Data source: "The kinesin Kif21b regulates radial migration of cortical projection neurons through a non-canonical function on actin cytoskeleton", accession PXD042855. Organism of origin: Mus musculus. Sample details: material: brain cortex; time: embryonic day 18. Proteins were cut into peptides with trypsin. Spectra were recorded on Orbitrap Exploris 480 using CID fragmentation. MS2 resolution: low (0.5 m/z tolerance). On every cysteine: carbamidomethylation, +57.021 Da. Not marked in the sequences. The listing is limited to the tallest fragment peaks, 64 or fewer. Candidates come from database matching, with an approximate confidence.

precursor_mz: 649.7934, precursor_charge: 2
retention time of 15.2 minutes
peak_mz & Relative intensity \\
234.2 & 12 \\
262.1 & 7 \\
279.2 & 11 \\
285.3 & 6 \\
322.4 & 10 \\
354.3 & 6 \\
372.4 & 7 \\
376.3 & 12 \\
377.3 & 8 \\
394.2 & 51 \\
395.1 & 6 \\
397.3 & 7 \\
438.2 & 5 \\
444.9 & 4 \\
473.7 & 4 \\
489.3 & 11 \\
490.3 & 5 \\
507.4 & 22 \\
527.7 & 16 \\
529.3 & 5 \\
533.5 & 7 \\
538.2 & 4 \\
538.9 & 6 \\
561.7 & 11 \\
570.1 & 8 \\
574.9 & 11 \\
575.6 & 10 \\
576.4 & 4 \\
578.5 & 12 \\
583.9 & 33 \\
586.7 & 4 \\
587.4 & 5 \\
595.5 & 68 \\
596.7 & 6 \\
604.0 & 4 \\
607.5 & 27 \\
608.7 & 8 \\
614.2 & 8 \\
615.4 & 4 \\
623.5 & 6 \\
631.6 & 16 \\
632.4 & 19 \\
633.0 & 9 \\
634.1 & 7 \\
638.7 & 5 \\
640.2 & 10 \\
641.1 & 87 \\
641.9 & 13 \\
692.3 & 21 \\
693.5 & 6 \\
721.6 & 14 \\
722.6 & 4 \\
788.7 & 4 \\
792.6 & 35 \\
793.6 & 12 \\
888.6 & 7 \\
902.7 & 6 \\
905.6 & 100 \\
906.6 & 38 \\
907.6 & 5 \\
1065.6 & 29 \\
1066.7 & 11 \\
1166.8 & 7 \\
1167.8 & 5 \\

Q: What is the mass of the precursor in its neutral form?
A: Applying (m/z − 1.00728) × 2 yields 1297.572 Da.

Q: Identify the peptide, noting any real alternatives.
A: GHDSPINAICTN
Match confidence: confident, 99%

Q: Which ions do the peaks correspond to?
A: 905.6: b9; 641.1: precursor-H2O(2+); 394.2: y3; 906.6: b9 iso1; 792.6: b8; 583.9: b11(2+); 1065.6: b10; 607.5: b6; 507.4: y4; 692.3: y6; 721.6: b7; 578.5: y5; 376.3: y3-H2O; 234.2: y2; 793.6: b8 iso1; 1066.7: b10 iso1; 608.7: b6 iso1; 1166.8: b11; 888.6: b9-NH3; 397.3: b4; 395.1: y3 iso1; 902.7: y8; 1167.8: b11 iso1; 722.6: b7 iso1

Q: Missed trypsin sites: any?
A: Missed cleavages: none.

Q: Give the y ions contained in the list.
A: y2, y3, y4, y5, y6 and y8.

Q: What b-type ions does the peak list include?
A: b4, b6, b7, b8, b9, b10 and b11.